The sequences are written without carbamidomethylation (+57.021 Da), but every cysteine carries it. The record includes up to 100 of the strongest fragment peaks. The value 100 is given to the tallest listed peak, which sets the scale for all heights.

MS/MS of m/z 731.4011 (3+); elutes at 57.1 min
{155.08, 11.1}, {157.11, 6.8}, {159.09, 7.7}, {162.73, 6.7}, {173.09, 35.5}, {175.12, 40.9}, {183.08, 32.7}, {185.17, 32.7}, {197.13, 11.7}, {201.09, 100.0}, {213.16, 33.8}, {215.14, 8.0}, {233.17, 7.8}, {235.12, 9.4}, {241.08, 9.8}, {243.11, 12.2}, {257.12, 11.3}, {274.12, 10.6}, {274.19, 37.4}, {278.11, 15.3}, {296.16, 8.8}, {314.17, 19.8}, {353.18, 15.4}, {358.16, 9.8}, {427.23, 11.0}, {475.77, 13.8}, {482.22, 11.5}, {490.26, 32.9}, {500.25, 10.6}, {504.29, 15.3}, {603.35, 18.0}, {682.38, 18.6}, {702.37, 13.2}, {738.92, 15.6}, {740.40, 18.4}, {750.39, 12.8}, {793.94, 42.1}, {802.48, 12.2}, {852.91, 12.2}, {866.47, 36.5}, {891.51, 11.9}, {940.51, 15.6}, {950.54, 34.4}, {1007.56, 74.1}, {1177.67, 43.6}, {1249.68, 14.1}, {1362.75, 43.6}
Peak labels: {"y1": 175.12, "y2": 274.19, "y4": 490.26, "y5": 603.35, "y6": 740.40, "y8": 950.54, "y8++": 475.77, "y9": 1007.56, "y9++": 504.29, "y11": 1177.67, "y13": 1362.75, "y17++": 866.47, "b2": 201.09, "b3": 314.17, "y1-H2O": 157.11, "y15-NH3++": 793.94, "b2-H2O": 183.08, "b3-H2O": 296.16, "b5-H2O": 500.25, "a2": 173.09, "int(GP)": 155.08, "int(GQG)": 243.11, "int(GAQ)": 257.12}
ID: EALFGAQLGQGLGPIHLSEVR
ID confidence: 0.99
Mass error: +3.0 ppm
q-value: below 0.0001
Protein match: Lysyl oxidase homolog 4 (Loxl4, Q924C6)
Location: 360-380
Residues the ladder does not order: E1-A2, G5-L8, G9-Q10, G11-L12, P14-I15, S18-E19

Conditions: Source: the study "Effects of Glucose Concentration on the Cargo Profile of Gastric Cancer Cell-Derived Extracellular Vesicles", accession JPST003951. The sample under study is from Mus musculus. The sample: strain: GAN-KP gastric cancer cells; material: extracellular vesicles from conditioned medium. The proteins had been digested by trypsin. Instrument: Q Exactive.